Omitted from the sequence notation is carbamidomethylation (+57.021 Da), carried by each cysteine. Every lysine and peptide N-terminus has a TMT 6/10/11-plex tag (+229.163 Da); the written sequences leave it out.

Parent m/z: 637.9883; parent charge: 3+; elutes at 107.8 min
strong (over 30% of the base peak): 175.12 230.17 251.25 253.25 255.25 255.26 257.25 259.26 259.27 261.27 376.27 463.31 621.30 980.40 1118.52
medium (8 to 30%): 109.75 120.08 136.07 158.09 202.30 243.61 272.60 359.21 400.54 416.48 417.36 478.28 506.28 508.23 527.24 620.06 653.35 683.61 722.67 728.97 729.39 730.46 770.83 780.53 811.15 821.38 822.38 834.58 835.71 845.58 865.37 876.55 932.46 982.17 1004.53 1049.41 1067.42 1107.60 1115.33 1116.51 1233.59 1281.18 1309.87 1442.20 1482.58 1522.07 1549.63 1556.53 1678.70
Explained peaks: 376.27 -> y1, 463.31 -> y2, 359.21 -> b1, 506.28 -> b2, 621.30 -> b3, 865.37 -> b5, 980.40 -> b6, 1067.42 -> b7, 730.46 -> y5-H2O, 478.28 -> a2, 120.08 -> immonium F, 230.17 -> intact tag
Best candidate: EFDEDDSPATISK [99%]
PTMs: only the fixed ones
Calculated mass: 1910.9515 Da
Explained intensity: 23%
Cleavages seen: 8 of 12
Source protein: Thioredoxin domain-containing protein 5 (MGAL_10B041593, A0A8B6BT38)
Protein positions: 192-204
Protein's organism: Mytilus galloprovincialis
Stretches of unproven order: E4-D5, P8-I11

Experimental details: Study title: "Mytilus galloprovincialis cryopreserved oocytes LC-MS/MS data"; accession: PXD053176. Source organism: Mytilus galloprovincialis. Recorded for this sample: material: oocytes; multiplexed conditions: seawater control, DMSO 1.5 M, ethylene glycol 1.5 M, each cryoprotectant with flash freezing or monitored slow freezing; fraction: 1. Digestion protease: trypsin. Which instrument? LTQ Orbitrap Elite.